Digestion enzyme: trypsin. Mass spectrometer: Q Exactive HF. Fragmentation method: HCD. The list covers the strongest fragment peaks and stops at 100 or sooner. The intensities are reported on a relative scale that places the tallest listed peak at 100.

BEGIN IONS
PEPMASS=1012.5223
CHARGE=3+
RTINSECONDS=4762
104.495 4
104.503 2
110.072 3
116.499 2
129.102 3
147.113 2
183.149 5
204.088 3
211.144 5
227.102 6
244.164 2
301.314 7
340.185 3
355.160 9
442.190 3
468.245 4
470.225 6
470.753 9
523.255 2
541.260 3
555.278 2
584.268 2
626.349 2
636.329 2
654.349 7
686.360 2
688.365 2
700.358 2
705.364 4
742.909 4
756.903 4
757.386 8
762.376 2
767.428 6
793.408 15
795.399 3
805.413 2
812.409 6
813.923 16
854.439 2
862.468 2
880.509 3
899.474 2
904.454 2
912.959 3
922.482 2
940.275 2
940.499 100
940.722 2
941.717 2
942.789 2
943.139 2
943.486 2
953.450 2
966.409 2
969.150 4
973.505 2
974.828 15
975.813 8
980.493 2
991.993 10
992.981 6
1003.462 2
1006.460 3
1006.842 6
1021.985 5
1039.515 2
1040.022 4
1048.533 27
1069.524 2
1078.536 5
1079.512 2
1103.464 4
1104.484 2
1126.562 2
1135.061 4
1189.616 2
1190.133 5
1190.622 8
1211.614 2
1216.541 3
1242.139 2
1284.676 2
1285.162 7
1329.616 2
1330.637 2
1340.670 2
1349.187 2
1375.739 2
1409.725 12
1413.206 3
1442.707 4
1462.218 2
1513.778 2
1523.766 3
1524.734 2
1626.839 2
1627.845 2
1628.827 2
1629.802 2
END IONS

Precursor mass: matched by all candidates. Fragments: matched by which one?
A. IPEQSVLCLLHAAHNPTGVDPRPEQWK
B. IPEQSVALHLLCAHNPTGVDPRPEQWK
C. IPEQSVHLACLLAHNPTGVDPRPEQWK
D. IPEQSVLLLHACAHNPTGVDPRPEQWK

Which one? D, IPEQSVLLLHACAHNPTGVDPRPEQWK.

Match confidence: very strong
Assignments:
110.072 → immonium H
129.102 → y1-H2O
147.113 → y1
183.149 → a2
211.144 → b2
227.102 → internal PE
340.185 → b3
355.160 → internal PEQ
442.190 → internal PEQS
468.245 → b4
470.225 → internal PTGVD
470.753 → y7 2+
541.260 → internal PEQSV
555.278 → b5
626.349 → a6
636.329 → b6-H2O
654.349 → b6
688.365 → b13 2+
705.364 → y12 2+
756.903 → b14 2+
762.376 → y13 2+
767.428 → b7
805.413 → b15-NH3 2+
813.923 → b15 2+
862.468 → b16 2+
880.509 → b8
904.454 → b17-NH3 2+
912.959 → b17 2+
922.482 → y7-H2O
940.499 → y7
953.450 → y17 2+
974.828 → y26 3+
1006.842 → p-NH3 3+
1021.985 → y18 2+
1039.515 → b20-H2O 2+
1040.022 → b20-NH3 2+
1048.533 → b20 2+
1069.524 → y19-H2O 2+
1078.536 → y19 2+
1126.562 → y20-NH3 2+
1135.061 → y20 2+
1211.614 → y10
1284.676 → y23 2+
1375.739 → b13
1409.725 → y12
1413.206 → y25 2+
1523.766 → y13
1626.839 → b15
1627.845 → b15 isotope